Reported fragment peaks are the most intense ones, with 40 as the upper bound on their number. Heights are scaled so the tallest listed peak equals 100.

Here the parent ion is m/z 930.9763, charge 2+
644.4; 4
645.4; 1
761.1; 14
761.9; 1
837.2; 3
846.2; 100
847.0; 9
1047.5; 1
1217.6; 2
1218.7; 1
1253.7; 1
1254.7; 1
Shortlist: {"GIP(+15.99)GPP(+15.99)GPP(+15.99)GTAGLP(+15.99)GELGR": "35%"}
Annotation:
644.4	y6
645.4	y6 isotope
761.1	y16++
837.2	y18-H2O++
846.2	y18++
1047.5	b12
1217.6	b14
1218.7	b14 isotope

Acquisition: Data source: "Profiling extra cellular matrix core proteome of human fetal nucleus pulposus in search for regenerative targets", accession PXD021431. Species sampled: Homo sapiens. Conditions of this sample: material: nucleus pulposus tissue; extract: total protein (RIPA and 2% SDS), SDS-PAGE pre-fractionated. Peptides were produced with trypsin as the protease. Mass spectrometer: LTQ Orbitrap Velos. Fragmentation method: CID. Fragment tolerance: 0.5 m/z.